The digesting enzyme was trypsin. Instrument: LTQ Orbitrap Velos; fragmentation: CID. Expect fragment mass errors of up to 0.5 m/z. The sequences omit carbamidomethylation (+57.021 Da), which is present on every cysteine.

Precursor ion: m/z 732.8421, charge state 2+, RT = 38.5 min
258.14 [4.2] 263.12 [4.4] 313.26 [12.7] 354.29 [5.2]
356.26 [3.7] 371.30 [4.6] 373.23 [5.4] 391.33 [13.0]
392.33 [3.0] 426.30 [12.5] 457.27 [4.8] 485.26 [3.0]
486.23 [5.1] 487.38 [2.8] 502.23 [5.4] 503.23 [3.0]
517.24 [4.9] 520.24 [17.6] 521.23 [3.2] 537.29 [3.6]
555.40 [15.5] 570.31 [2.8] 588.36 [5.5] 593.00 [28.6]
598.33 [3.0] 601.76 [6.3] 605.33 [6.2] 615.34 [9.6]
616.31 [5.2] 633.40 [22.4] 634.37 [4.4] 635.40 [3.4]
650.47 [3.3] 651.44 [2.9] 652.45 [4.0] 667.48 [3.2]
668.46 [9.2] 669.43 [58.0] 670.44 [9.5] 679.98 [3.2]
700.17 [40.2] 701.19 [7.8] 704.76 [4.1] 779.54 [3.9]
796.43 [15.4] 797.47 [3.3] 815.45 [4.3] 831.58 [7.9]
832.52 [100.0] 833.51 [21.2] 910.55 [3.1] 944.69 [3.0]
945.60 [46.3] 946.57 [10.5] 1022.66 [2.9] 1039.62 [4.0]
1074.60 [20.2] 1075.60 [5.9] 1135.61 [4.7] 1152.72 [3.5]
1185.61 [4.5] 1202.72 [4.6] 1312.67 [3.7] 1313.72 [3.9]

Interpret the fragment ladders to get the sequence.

For the precursor at m/z 732.8421 in charge state 2+, the neutral mass is 1463.670 Da.

y fragments, read from the C-terminus, starting with one water and one proton (19.018):
y2 313.26: +294.24 = a mass that would fit F + F, or F + M(+15.99), or M + Y, or M(+15.99) + M(+15.99)
y3 426.30: +113.04 = L/I
y4 555.40: +129.10 = E
y5 669.43: +114.03 = N
y6 832.52: +163.09 = Y
y7 945.60: +113.08 = L/I
y8 1074.60: +129.00 = E
y9 1202.72: +128.12 = K/Q
Last y ion to whole peptide (MH+): 261.96 = a mass that would fit D + F, or D + M(+15.99), or M + M, or V + Y

b ions in order from the N-terminus, measured from a proton (1.007):
b2 263.12: +262.11 = a mass that would fit D + F, or D + M(+15.99), or M + M, or V + Y
b3 391.33: +128.21 = K/Q
b4 520.24: +128.91 = E
b5 633.40: +113.16 = L/I
b6 796.43: +163.03 = Y
b7 910.55: +114.12 = N
b8 1039.62: +129.07 = E
b9 1152.72: +113.10 = L/I
b10 1312.67: +159.95 = C(+57.02)
What is left from the last b ion to MH+ less water: 134.00 = a gap of unknown composition

Reading, N- to C-terminus: [262.11](K/Q)ELYNELC[134.00] (unresolved stretches are given as masses). Any L could be I.

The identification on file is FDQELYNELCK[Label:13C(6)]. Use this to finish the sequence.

262.11 Da is FD, whose residues add up to 262.095.
134.00 Da is K[Label:13C(6)], whose residues add up to 134.115.
Total: 1463.670 Da calculated, 1463.670 Da from the precursor.

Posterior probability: 99%
Peak annotations:
- 313.26: y2
- 426.30: y3
- 555.40: y4
- 669.43: y5
- 832.52: y6
- 945.60: y7
- 1074.60: y8
- 1202.72: y9
- 263.12: b2
- 391.33: b3
- 520.24: b4
- 633.40: b5
- 796.43: b6
- 910.55: b7
- 1039.62: b8
- 1152.72: b9
- 1312.67: b10
- 537.29: y4-H2O
- 652.45: y5-NH3
- 815.45: y6-NH3
- 1185.61: y9-NH3
- 593.00: y9-H2O²⁺
- 373.23: b3-H2O
- 502.23: b4-H2O
- 615.34: b5-H2O
- 1135.61: b9-NH3
- 392.33: b3 iso1
- 521.23: b4 iso1
- 634.37: b5 iso1
- 670.44: y5 iso1
- 797.47: b6 iso1
- 833.51: y6 iso1
- 946.57: y7 iso1
- 1075.60: y8 iso1